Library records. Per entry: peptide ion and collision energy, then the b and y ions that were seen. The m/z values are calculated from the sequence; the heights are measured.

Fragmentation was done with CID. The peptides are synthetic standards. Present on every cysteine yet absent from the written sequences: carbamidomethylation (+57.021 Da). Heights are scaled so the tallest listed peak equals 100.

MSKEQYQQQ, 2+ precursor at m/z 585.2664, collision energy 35
219.080|15 [b2]  275.135|21 [y2]  347.175|16 [b3]  403.194|40 [y3]  448.203|6 [b7²⁺]  476.217|33 [b4]  512.232|19 [b8²⁺]  519.746|21 [y8²⁺]  566.257|90 [y4]  604.276|96 [b5]
694.315|27 [y5]  767.339|96 [b6]  823.358|30 [y6]  895.398|51 [b7]  951.453|31 [y7]  1023.456|100 [b8]  1038.485|10 [y8]

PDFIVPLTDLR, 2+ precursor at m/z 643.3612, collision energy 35
213.087|3 [b2]  288.203|7 [y2]  360.155|14 [b3]  407.245|2 [y7²⁺]  473.239|18 [b4]  504.278|2 [y4]  537.321|1 [y9²⁺]  572.308|46 [b5]  617.362|3 [y5]  714.414|100 [y6]
782.445|2 [b7]  813.483|31 [y7]  883.492|1 [b8]  926.567|9 [y8]  998.519|6 [b9]  1073.635|7 [y9]

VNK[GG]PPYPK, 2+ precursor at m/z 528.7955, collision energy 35
214.119|5 [b2]  244.166|19 [y2]  407.229|1 [y3]  422.240|34 [y6²⁺]  456.257|69 [b3]  479.261|23 [y7²⁺]  504.282|4 [y4]  601.334|100 [y5]  813.425|24 [b6]  843.472|21 [y6]
910.478|1 [b7]  957.515|1 [y7]

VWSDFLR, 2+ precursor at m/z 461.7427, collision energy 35
286.155|40 [b2]  373.187|2 [b3]  412.208|4 [y6²⁺]  435.271|3 [y3]  550.298|4 [y4]  637.330|100 [y5]  748.366|1 [b6]  823.410|6 [y6]